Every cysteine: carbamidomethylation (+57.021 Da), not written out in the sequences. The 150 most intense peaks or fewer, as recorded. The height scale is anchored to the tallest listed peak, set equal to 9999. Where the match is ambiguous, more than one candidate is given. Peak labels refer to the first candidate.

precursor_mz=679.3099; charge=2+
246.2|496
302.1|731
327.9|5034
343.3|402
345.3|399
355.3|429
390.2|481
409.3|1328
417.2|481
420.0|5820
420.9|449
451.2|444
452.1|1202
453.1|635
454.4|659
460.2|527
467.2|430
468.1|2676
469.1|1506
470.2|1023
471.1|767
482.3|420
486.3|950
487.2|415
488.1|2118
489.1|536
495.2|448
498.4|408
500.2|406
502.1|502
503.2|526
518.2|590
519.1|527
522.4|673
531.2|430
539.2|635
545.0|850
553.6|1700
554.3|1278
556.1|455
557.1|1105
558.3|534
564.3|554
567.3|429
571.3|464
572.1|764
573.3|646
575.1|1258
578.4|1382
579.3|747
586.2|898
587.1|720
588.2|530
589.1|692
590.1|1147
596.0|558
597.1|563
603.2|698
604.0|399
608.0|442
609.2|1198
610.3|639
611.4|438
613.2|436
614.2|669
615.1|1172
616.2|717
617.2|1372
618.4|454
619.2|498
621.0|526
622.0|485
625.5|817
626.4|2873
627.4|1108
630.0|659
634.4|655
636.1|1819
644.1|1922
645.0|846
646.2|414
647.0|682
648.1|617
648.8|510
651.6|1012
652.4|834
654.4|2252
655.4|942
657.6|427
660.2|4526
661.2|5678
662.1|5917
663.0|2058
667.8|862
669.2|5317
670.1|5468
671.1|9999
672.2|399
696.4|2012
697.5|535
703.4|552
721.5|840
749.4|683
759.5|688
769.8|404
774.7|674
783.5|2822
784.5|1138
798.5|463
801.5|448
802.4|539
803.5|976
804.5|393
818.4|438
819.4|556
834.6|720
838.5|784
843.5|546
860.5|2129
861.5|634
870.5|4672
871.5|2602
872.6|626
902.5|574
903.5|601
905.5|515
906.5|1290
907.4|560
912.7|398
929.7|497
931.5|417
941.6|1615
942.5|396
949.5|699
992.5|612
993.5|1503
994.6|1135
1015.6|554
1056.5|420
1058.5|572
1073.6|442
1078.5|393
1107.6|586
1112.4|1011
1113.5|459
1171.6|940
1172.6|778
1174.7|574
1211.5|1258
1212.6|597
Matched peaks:
246.2	y2
409.3	y3
522.4	y4
609.2	y5
696.4	y6
783.5	y7
870.5	y8
941.6	y9
1056.5	y10
1171.6	y11
302.1	b3
417.2	b4
488.1	b5
575.1	b6
662.1	b7
1112.4	b11
1211.5	b12
557.1	b6-H2O
460.2	a5
644.1	y12++ or b7-H2O
670.1	p-H2O++
489.1	b5 iso1
558.3	b6-H2O iso1
610.3	y5 iso1
663.0	b7 iso1
697.5	y6 iso1
784.5	y7 iso1
871.5	y8 iso1
942.5	y9 iso1
1113.5	b11 iso1
1172.6	y11 iso1
1212.6	b12 iso1
Assignment: ADDDASSSSLYVK
Reliability: 0.99
Mods: none | Precursor mass error: +0.5 ppm | Explained intensity: 29% | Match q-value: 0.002 | Organism: Leishmania infantum | Measured neutral mass: 1356.605 Da

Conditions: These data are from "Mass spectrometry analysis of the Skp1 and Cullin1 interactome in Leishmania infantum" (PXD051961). The analysed material came from Leishmania infantum. Experimental condition: material: promastigote cells; genotype: 3xmyc-mCherry::SKP1 tagged; treatment: anti-myc pull-down, bait SKP1; extract: anti-myc immunoprecipitate, on-bead tryptic digest. Digest: trypsin. Acquisition details: instrument LTQ Orbitrap Velos, fragmentation CID. Expect fragment mass errors of up to 0.5 m/z.